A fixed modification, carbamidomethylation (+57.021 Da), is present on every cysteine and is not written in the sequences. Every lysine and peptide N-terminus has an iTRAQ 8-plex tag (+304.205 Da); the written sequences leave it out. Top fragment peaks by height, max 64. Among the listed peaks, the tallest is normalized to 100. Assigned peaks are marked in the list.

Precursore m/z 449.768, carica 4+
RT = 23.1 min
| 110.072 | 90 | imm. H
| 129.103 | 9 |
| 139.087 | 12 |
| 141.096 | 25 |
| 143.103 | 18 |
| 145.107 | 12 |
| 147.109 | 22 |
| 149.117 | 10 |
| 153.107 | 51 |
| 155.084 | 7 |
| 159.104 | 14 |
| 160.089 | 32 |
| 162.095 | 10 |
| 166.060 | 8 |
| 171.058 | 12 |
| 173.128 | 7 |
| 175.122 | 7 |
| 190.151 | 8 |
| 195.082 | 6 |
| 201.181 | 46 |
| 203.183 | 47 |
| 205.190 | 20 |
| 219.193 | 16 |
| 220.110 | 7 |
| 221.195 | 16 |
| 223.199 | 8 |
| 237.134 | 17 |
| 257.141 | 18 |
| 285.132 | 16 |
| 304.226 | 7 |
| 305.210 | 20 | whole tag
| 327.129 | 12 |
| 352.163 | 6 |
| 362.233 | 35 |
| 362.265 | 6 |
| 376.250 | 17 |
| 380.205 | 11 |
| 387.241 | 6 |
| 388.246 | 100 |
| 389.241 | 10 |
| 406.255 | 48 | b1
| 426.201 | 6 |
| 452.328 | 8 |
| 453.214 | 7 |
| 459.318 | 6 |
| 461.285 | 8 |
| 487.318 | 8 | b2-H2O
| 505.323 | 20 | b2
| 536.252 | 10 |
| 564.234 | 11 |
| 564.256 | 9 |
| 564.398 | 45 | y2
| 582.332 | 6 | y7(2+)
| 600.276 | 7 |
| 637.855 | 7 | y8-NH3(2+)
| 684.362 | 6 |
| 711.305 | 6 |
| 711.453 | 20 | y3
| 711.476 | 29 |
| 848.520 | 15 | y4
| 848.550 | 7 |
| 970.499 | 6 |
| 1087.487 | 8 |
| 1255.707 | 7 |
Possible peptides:
1) TVQTDVHFLK (secure, 99%)
Modifications: only the fixed ones
Chemical formula: C68[13C]14H134N20[15N]2O22
Monoisotopic mass: 1795.0453 Da
Intensity explained: 25%
Bonds covered: 6 of 9
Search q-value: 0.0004
Neutral mass: 1795.043 Da
Order not shown by the fragments: T4-V6, L9-K10

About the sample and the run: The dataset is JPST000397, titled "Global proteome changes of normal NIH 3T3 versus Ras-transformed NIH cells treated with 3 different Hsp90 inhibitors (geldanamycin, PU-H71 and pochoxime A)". The material is from Mus musculus. Recorded for this sample: material: cultured fibroblast cells; time: 24 h treatment; medium: DMEM with 10% fetal bovine serum; mixed in run: normal NIH-3T3 and Ras-transformed NIH-3T3 cells treated with vehicle (DMSO), geldanamycin, PU-H71 or pochoxime A. Digested with trypsin. These spectra were measured on TripleTOF 5600.